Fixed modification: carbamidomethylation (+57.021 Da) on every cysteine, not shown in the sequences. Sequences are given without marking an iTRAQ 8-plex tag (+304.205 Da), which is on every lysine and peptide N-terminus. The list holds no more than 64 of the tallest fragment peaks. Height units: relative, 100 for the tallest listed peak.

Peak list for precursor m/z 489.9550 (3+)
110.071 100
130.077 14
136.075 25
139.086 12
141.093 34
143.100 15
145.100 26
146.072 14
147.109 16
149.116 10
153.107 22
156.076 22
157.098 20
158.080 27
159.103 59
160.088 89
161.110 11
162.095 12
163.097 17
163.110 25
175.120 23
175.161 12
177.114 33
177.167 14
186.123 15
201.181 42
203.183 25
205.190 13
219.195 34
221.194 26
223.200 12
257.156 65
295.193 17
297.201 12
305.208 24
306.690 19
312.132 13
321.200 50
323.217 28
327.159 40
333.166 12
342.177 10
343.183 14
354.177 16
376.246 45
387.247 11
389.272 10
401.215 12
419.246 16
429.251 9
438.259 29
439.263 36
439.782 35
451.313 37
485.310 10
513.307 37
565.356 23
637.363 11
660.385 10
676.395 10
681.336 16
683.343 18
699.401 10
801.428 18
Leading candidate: AHVYQGGK
P(correct): 90%
Also possible: none close
Modified residues: only the fixed ones
Formula: C52[13C]14H106N18[15N]2O17
Theoretical neutral mass: 1466.8455 Da
Mass error: -1.6 ppm
Intensity explained: 25%
Backbone bonds with an ion: 5 of 7
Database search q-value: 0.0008
From protein: Poly [ADP-ribose] polymerase (C7M84_011317, A0A3R7NYK6)
Measured neutral mass: 1466.843 Da
Residues the ladder does not order: Y4-Q5
Ions assigned: [(451.313, "y(1) +K"), (565.356, "y(3) +GG"), (376.246, "b(1) +A"), (513.307, "b(2) +H"), (257.156, "b(2)^2"), (306.690, "b(3)^2 +V"), (485.310, "a(2)"), (110.071, "imm. H"), (136.075, "imm. Y"), (305.208, "cleaved tag")]

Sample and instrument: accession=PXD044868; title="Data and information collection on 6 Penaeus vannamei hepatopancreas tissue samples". The sample comes from Penaeus vannamei. Sample details: material: hepatopancreas; treatment: white spot syndrome virus infection; time: 12 h post infection. The peptides come from proteins digested with trypsin. The mass spectrometer used for acquisition was Q Exactive HF.